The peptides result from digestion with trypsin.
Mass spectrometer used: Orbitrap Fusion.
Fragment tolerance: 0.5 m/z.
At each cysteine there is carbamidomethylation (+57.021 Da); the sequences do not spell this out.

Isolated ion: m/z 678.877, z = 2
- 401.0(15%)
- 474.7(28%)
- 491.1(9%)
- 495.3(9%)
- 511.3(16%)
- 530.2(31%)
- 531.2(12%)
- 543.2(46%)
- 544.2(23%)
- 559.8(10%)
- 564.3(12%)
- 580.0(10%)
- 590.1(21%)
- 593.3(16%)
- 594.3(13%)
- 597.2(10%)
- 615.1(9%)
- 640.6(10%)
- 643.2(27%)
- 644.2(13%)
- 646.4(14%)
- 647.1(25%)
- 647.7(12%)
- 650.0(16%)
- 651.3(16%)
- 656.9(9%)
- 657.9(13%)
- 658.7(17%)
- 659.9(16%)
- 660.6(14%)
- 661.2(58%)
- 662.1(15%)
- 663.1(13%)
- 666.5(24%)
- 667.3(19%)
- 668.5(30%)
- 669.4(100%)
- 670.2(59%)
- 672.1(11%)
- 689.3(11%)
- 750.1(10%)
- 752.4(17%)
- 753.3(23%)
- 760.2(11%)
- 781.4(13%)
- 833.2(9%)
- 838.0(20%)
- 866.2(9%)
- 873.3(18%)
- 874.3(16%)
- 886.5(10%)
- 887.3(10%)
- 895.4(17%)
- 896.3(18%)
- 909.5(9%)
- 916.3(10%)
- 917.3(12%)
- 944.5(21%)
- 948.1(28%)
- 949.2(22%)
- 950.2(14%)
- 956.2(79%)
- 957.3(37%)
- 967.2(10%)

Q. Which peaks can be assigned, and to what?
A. 491.1 is y(5), 590.1 is y(6), 689.3 is y(7), 760.2 is y(8), 956.2 is y(10), 401.0 is b(4), 597.2 is b(6), 668.5 is b(7), 957.3 is y(10) 13C

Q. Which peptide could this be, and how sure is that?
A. GIETPVAVVTGASR
Confidence in the match: 98%

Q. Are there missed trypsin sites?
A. Missed sites: 0.

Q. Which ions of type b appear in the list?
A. b4, b6 and b7.

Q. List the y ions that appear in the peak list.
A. y5, y6, y7, y8 and y10.